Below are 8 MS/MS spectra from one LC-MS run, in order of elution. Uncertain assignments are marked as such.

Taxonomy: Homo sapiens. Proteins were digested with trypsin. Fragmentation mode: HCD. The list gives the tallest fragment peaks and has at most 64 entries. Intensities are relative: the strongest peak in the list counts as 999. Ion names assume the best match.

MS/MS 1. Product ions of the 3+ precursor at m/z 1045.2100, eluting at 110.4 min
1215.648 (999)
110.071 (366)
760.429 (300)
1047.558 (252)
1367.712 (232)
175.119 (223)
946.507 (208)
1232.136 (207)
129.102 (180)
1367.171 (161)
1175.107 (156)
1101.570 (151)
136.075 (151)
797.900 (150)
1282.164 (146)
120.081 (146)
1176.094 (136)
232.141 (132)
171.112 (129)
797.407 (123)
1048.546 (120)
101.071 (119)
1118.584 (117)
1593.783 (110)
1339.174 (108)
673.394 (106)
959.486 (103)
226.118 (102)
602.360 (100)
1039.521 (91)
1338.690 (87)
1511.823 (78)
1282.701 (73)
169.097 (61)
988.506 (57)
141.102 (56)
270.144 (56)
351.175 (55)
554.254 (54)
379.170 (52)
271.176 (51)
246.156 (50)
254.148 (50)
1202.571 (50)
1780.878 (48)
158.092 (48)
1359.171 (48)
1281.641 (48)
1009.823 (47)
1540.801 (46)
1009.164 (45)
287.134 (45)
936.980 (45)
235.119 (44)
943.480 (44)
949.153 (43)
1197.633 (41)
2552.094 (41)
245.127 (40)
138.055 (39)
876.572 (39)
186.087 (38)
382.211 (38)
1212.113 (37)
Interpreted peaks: 175.119 (y1); 602.360 (y6); 673.394 (y7); 760.429 (y8); 946.507 (y9); 1047.558 (y10); 1118.584 (y11); 1215.648 (y12); 1593.783 (y16); 797.407 (y16(2+)); 1101.570 (y22(2+)); 1175.107 (y23(2+)); 1232.136 (y24(2+)); 1338.690 (y26(2+)); 171.112 (b2); 1780.878 (b18); 959.486 (b19(2+)); 158.092 (y1-NH3); 245.127 (y2-NH3); 1197.633 (y12-H2O); 254.148 (b3-H2O); 382.211 (b4-H2O); 554.254 (b6-NH3); 1281.641 (b13-NH3); 141.102 (PA-CO internal); 169.097 (PA internal); 186.087 (QG internal); 226.118 (PQ internal); 235.119 (HP internal); 270.144 (PAT internal); 287.134 (GTQ internal); 379.170 (PGSH internal); 101.071 (imm Q); 110.071 (imm H); 120.081 (imm F)
Candidate: IGTQGNVNFGGRPQLPGSHPATWSAGGIISR isolated at M+1, 90%

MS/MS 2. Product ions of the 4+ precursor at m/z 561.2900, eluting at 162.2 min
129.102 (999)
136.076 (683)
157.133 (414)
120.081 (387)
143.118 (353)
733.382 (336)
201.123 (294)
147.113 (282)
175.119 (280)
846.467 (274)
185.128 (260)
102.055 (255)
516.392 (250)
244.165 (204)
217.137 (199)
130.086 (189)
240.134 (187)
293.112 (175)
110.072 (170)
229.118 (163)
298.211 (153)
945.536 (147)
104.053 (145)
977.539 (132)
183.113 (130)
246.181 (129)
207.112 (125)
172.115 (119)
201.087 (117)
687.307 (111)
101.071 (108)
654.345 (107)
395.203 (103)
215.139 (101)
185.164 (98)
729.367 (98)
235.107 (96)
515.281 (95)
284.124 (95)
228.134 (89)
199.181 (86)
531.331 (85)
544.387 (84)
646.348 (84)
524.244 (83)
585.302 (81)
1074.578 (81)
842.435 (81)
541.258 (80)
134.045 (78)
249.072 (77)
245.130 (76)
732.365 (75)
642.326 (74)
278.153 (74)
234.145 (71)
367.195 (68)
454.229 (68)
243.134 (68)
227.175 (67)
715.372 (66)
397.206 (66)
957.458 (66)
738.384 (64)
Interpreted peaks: 175.119 (y1); 531.331 (y4); 646.348 (y5); 245.130 (y6(3+)); 846.467 (y7); 945.536 (y8); 1074.578 (y9); 733.382 (b6); 367.195 (b6(2+)); 240.134 (b2-H2O); 715.372 (b6-H2O); 102.055 (a1); 101.071 (imm Q); 120.081 (imm F); 136.076 (imm Y)
Candidate: EKFSQLAEAYEVLSDEVKR isolated at M+1, 90%

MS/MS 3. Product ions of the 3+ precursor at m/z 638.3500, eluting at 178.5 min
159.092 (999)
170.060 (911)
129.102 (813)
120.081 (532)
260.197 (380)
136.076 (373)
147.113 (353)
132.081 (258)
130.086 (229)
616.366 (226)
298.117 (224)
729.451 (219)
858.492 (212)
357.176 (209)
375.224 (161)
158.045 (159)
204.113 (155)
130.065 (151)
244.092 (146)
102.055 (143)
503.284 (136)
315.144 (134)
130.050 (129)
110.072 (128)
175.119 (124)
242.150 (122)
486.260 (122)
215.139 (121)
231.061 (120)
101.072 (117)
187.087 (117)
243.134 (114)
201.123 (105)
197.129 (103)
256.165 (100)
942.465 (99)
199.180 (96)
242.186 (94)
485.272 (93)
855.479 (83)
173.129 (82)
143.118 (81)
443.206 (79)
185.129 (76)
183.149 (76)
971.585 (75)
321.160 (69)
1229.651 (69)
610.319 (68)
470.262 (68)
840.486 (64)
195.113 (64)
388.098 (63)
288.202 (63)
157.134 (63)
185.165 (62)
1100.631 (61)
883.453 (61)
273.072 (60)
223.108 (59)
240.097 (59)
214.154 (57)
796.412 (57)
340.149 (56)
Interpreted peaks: 147.113 (y1); 260.197 (y2); 375.224 (y3); 503.284 (y4); 616.366 (y5); 729.451 (y6); 858.492 (y7); 971.585 (y8); 1100.631 (y9); 1229.651 (y10); 315.144 (b2); 443.206 (b3); 942.465 (b7); 129.102 (y1-H2O); 130.086 (y1-NH3); 242.186 (y2-H2O); 485.272 (y4-H2O); 486.260 (y4-NH3); 840.486 (y7-H2O); 855.479 (y14-NH3(2+)); 298.117 (b2-NH3); 796.412 (b6-NH3); 357.176 (LQD internal); 470.262 (LLQD internal); 101.072 (imm Q); 102.055 (imm E); 159.092 (imm W)
Candidate: WQQLKEEIELLQDLK, 99%

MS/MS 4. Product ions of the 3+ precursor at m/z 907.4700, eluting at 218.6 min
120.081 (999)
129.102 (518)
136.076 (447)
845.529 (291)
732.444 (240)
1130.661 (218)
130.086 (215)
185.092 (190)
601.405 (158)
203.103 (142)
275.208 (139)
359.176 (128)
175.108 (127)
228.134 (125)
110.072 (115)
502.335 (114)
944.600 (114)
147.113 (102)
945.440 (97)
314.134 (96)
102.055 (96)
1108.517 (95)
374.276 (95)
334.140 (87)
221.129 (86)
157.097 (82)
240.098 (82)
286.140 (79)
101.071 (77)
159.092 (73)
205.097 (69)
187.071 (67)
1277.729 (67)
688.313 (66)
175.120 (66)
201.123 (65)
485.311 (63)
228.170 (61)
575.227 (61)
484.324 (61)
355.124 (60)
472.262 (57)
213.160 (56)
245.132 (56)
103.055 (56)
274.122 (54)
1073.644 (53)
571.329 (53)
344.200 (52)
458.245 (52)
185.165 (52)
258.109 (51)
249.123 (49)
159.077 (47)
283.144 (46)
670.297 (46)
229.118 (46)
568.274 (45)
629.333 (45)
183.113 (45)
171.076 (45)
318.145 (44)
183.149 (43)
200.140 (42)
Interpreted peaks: 147.113 (y1); 275.208 (y2); 374.276 (y3); 502.335 (y4); 601.405 (y5); 732.444 (y6); 845.529 (y7); 944.600 (y8); 1073.644 (y9); 1130.661 (y10); 1277.729 (y11); 203.103 (b2); 575.227 (b5); 688.313 (b6); 1108.517 (b9); 129.102 (y1-H2O); 130.086 (y1-NH3); 484.324 (y4-H2O); 485.311 (y4-NH3); 185.092 (b2-H2O); 314.134 (b3-H2O); 175.108 (a2); 159.077 (GE-CO internal); 185.165 (VL-CO internal); 187.071 (GE internal); 200.140 (VQ-CO internal); 201.123 (DL-CO internal); 205.097 (FG internal); 213.160 (VL internal); 221.129 (TF-CO internal); 228.134 (VQ internal); 228.170 (VK internal); 229.118 (DL internal); 240.098 (EQ-H2O internal); 245.132 (LM internal); 249.123 (TF internal); 258.109 (EQ internal); 286.140 (GEV internal); 334.140 (FGE internal); 344.200 (VLM internal); 359.176 (MVQ internal); 458.245 (MVQV internal); 472.262 (LMVQ internal); 568.274 (KEYF internal); 101.071 (imm Q); 102.055 (imm E); 120.081 (imm F); 136.076 (imm Y)
Candidate: TTEQDLKEYFSTFGEVLMVQVKK, 99%

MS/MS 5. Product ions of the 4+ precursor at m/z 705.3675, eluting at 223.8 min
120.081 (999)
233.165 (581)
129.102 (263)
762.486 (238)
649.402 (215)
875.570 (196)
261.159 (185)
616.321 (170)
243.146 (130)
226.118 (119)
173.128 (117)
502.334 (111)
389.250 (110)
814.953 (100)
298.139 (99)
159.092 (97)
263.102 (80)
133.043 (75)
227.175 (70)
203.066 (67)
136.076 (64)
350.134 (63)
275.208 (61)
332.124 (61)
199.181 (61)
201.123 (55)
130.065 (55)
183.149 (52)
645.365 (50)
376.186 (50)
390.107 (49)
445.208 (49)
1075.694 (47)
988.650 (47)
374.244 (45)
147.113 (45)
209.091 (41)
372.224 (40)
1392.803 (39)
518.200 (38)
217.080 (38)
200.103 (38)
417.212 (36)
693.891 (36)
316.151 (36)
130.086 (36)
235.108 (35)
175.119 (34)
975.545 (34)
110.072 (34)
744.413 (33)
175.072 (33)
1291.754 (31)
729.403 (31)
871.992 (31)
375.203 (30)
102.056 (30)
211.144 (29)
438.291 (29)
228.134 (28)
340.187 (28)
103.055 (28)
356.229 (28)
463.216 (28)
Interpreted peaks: 147.113 (y1); 275.208 (y2); 389.250 (y3); 502.334 (y4); 649.402 (y5); 762.486 (y6); 875.570 (y7); 438.291 (y7(2+)); 988.650 (y8); 1075.694 (y9); 1291.754 (y11); 1392.803 (y12); 261.159 (b2); 376.186 (b3); 463.216 (b4); 129.102 (y1-H2O); 130.086 (y1-NH3); 372.224 (y3-NH3); 243.146 (b2-H2O); 445.208 (b4-H2O); 233.165 (a2); 173.128 (SI-CO internal); 175.072 (DS-CO internal); 199.181 (II-CO internal); 201.123 (SI internal); 203.066 (DS internal); 217.080 (TD internal); 227.175 (II internal); 228.134 (LN internal); 235.108 (FD-CO internal); 263.102 (FD internal); 298.139 (DSI-H2O internal); 316.151 (DSI internal); 332.124 (FDS-H2O internal); 350.134 (FDS internal); 356.229 (LNK internal); 374.244 (ILF internal); 375.203 (FLN internal); 390.107 (C(+57.02)NN(+0.98) internal); 518.200 (C(+57.02)NN(+0.98)K internal); 120.081 (imm F); 133.043 (imm C(cam)); 159.092 (imm W)
Candidate: LFDSIC(+57.02)NN(+0.98)KWFTDTSIILFLNKK, 50%; LFDSIC(+57.02)N(+0.98)NKWFTDTSIILFLNKK, 45%

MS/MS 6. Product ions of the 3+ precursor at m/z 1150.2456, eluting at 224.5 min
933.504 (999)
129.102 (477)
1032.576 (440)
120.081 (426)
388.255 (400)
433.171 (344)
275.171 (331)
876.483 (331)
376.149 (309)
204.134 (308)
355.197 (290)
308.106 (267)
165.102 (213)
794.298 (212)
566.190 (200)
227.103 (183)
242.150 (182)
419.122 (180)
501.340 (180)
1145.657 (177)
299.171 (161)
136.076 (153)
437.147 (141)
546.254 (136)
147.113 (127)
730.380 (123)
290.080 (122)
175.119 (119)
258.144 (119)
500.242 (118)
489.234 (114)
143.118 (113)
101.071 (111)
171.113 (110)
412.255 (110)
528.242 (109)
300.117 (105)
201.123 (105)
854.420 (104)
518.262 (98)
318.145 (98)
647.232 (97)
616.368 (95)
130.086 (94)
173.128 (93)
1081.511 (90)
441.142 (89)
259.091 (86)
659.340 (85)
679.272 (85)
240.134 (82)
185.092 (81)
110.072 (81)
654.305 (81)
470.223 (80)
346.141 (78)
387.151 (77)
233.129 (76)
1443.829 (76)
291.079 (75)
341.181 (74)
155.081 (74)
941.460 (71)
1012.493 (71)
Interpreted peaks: 147.113 (y1); 204.134 (y2); 275.171 (y3); 388.255 (y4); 501.340 (y5); 616.368 (y6); 876.483 (y8); 933.504 (y9); 1032.576 (y10); 1145.657 (y11); 1443.829 (y14); 308.106 (b2); 437.147 (b3); 566.190 (b4); 679.272 (b5); 794.298 (b6); 129.102 (y1-H2O); 130.086 (y1-NH3); 258.144 (y3-NH3); 143.118 (LG-CO internal); 155.081 (GP internal); 171.113 (LG internal); 173.128 (SL-CO internal); 185.092 (PS internal); 201.123 (SL internal); 227.103 (PE internal); 242.150 (LQ internal); 259.091 (EE internal); 290.080 (C(+57.02)E internal); 299.171 (GLQ internal); 300.117 (PSD internal); 318.145 (GPY internal); 355.197 (PEK internal); 376.149 (PYD internal); 387.151 (PSDS internal); 412.255 (LGLQ internal); 419.122 (C(+57.02)EE internal); 433.171 (GPYD internal); 470.223 (DPEK internal); 489.234 (PYDI internal); 654.305 (PEKPSD internal); 101.071 (imm Q); 120.081 (imm F); 136.076 (imm Y)
Candidate: FC(+57.02)EELDPEKPSDSLSASLGLQLVGPYDILAGK, 99%

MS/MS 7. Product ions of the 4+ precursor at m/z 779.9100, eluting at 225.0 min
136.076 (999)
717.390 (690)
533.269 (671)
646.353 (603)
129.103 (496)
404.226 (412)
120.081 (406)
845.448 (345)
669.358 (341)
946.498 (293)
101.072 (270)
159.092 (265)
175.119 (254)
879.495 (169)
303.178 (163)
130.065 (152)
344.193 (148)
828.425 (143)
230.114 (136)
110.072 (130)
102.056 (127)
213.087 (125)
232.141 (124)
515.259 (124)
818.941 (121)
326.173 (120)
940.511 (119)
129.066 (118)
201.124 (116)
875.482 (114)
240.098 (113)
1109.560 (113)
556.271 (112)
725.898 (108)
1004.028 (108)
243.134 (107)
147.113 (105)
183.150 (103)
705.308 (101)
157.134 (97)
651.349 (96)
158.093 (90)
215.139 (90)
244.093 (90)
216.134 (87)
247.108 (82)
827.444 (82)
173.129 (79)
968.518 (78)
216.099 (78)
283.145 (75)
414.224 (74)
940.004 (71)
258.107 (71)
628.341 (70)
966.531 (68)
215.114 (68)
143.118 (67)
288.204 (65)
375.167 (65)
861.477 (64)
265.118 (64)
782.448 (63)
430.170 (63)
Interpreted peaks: 175.119 (y1); 232.141 (y2); 303.178 (y3); 404.226 (y4); 533.269 (y5); 646.353 (y6); 717.390 (y7); 845.448 (y8); 946.498 (y9); 1109.560 (y10); 216.134 (b2); 344.193 (b3); 556.271 (b5); 669.358 (b6); 879.495 (b8); 966.531 (b9); 725.898 (b13(2+)); 818.941 (b14(2+)); 875.482 (b15(2+)); 940.004 (b16(2+)); 1004.028 (b17(2+)); 158.093 (y1-NH3); 215.114 (y2-NH3); 515.259 (y5-H2O); 628.341 (y6-H2O); 827.444 (y8-H2O); 828.425 (y8-NH3); 414.224 (y8-H2O(2+)); 651.349 (b6-H2O); 326.173 (b6-H2O(2+)); 861.477 (b8-H2O); 129.066 (AG internal); 173.129 (IS-CO internal); 201.124 (IS internal); 213.087 (PD internal); 215.139 (LE-CO internal); 216.099 (SQ internal); 230.114 (TQ internal); 240.098 (EQ-H2O internal); 243.134 (LE internal); 244.093 (DQ internal); 247.108 (YT-H2O internal); 258.107 (EQ internal); 265.118 (YT internal); 430.170 (DQW internal); 101.072 (imm Q); 102.056 (imm E); 136.076 (imm Y); 159.092 (imm W); 940.511 (b16(2+) 13C)
Candidate: KSQPDLPISKIDQWLEQYTQAIETAGR isolated at M+1, 90%

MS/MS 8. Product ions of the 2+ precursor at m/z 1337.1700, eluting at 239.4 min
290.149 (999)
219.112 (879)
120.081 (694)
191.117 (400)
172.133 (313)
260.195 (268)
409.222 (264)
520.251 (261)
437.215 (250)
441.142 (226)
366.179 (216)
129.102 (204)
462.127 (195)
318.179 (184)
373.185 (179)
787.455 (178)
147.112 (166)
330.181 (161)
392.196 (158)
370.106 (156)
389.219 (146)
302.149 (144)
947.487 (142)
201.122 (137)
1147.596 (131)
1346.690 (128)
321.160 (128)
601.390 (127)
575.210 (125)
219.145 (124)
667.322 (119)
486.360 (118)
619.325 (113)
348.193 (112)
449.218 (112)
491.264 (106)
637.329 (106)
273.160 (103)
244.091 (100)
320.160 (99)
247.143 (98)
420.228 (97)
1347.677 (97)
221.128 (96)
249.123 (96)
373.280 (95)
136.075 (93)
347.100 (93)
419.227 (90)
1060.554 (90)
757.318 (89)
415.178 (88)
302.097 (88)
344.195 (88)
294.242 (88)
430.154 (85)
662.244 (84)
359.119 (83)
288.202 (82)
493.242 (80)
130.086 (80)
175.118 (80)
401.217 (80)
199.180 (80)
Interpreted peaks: 147.112 (y1); 260.195 (y2); 373.280 (y3); 486.360 (y4); 601.390 (y5); 787.455 (y7); 947.487 (y8); 1060.554 (y9); 1147.596 (y10); 1346.690 (y12); 219.112 (b2); 290.149 (b3); 437.215 (b4); 637.329 (b6); 129.102 (y1-H2O); 130.086 (y1-NH3); 619.325 (b6-H2O); 191.117 (a2); 409.222 (a4); 201.122 (VT internal); 221.128 (TF-CO internal); 244.091 (DQ internal); 247.143 (FV internal); 249.123 (TF internal); 302.097 (ADD internal); 302.149 (TFA-H2O internal); 318.179 (AFV internal); 320.160 (TFA internal); 330.181 (FVT-H2O internal); 347.100 (C(+57.02)GE internal); 348.193 (FVT internal); 359.119 (DDQ internal); 366.179 (FAF internal); 415.178 (GEDL internal); 419.227 (AFVT internal); 430.154 (ADDQ internal); 462.127 (C(+57.02)GED internal); 120.081 (imm F)
Candidate: AFAFVTFADDQIAQSLC(+57.02)GEDLIIK isolated at M+1, 90%